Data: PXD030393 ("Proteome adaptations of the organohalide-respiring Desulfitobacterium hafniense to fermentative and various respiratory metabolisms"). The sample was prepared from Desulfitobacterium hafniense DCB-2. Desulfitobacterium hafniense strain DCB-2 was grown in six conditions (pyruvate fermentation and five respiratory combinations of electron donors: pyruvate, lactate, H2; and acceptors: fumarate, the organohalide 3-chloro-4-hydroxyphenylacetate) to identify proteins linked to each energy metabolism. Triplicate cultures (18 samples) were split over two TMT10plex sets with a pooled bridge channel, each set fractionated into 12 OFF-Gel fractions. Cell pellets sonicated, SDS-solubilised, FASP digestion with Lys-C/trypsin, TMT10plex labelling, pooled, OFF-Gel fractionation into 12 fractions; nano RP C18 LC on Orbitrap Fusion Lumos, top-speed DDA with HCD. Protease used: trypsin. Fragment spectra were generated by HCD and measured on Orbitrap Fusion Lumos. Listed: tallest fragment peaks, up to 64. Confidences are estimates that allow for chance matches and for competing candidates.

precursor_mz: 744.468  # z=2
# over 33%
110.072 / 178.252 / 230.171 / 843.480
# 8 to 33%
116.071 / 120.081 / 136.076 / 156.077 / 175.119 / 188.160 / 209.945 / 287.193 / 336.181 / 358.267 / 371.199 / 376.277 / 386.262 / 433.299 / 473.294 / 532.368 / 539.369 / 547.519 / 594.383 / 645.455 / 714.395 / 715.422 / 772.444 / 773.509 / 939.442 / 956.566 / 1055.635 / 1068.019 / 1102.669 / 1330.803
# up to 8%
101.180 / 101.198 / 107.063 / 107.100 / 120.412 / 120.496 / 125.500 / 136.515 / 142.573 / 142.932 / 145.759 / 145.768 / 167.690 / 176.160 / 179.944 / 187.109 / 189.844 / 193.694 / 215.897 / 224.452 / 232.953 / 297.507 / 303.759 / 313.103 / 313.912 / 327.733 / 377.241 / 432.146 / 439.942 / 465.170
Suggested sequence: [+229.1629]-GVSLEGAIVGK[+229.1629]
Confidence in the match: 99%
Elemental formula: C61[13C]8H120N14[15N]2O19
Explained intensity: 38%
Backbone bonds with an ion: 9 of 10
Protein: 1-(5-phosphoribosyl)-5-[(5-phosphoribosylamino)methylideneamino] imidazole-4-carboxamide isomerase (hisA, B8FP23)
Observed mass: 1486.921 Da
Order taken from the database: L4-E5
Peak labels:
230.171  intact tag
287.193  b1
358.267  a2
376.277  y1
386.262  b2
433.299  y2
473.294  b3
532.368  y3
645.455  y4
715.422  b5
772.444  b6
773.509  y6
843.480  b7
956.566  b8
1055.635  b9
1102.669  y9